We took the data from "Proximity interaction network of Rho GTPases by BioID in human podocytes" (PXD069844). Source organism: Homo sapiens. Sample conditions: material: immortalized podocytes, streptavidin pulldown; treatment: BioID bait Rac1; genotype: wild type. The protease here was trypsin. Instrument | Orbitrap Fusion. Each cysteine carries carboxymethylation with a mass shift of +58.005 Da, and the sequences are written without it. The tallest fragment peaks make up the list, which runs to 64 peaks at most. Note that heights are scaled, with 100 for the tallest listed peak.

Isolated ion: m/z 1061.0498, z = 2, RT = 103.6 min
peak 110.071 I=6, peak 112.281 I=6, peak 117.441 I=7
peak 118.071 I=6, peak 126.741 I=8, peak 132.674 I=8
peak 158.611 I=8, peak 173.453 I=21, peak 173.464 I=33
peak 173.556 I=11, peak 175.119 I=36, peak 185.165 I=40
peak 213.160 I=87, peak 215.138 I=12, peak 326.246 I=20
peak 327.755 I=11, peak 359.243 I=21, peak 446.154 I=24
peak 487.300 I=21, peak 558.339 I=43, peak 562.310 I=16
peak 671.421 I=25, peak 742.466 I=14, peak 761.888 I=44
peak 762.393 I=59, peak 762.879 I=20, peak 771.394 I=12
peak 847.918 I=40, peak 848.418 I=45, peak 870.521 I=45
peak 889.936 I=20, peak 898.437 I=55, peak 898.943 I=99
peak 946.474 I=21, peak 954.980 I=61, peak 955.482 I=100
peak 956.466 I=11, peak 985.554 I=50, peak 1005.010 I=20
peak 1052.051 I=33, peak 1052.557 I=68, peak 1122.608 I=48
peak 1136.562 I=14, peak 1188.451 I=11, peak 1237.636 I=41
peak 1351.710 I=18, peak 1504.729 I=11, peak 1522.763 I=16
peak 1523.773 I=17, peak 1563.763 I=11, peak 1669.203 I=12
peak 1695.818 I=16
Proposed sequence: IVITGDGDIDHDQALAQAIR - 0.99
PTMs: none
Molecular formula: C90H149N27O32
Calculated monoisotopic mass: 2120.0862 Da
Precursor mass error: -0.5 ppm
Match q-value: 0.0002
Observed mass: 2120.085 Da
Residues whose order the peaks leave open: I1-V2, G5-D6, G7-D8, A18-I19
Assignments:
peak 110.071 I=6 = immonium H, peak 112.281 I=6 = ?, peak 117.441 I=7 = ?
peak 118.071 I=6 = ?, peak 126.741 I=8 = ?, peak 132.674 I=8 = ?
peak 158.611 I=8 = ?, peak 173.453 I=21 = ?, peak 173.464 I=33 = ?
peak 173.556 I=11 = ?, peak 175.119 I=36 = y1, peak 185.165 I=40 = a2
peak 213.160 I=87 = b2, peak 215.138 I=12 = internal IT, peak 326.246 I=20 = b3
peak 327.755 I=11 = ?, peak 359.243 I=21 = y3, peak 446.154 I=24 = ?
peak 487.300 I=21 = y4, peak 558.339 I=43 = y5, peak 562.310 I=16 = ?
peak 671.421 I=25 = y6, peak 742.466 I=14 = y7, peak 761.888 I=44 = y14(2+)
peak 762.393 I=59 = y14(2+) isotope, peak 762.879 I=20 = ?, peak 771.394 I=12 = b8
peak 847.918 I=40 = y16(2+), peak 848.418 I=45 = y16(2+) isotope, peak 870.521 I=45 = y8
peak 889.936 I=20 = y17-NH3(2+), peak 898.437 I=55 = y17(2+), peak 898.943 I=99 = y17(2+) isotope
peak 946.474 I=21 = y18-NH3(2+), peak 954.980 I=61 = y18(2+), peak 955.482 I=100 = y18(2+) isotope
peak 956.466 I=11 = ?, peak 985.554 I=50 = y9, peak 1005.010 I=20 = ?
peak 1052.051 I=33 = parent-H2O(2+), peak 1052.557 I=68 = parent-NH3(2+), peak 1122.608 I=48 = y10
peak 1136.562 I=14 = b11, peak 1188.451 I=11 = ?, peak 1237.636 I=41 = y11
peak 1351.710 I=18 = ?, peak 1504.729 I=11 = ?, peak 1522.763 I=16 = y14
peak 1523.773 I=17 = y14 isotope, peak 1563.763 I=11 = b15, peak 1669.203 I=12 = ?
peak 1695.818 I=16 = ?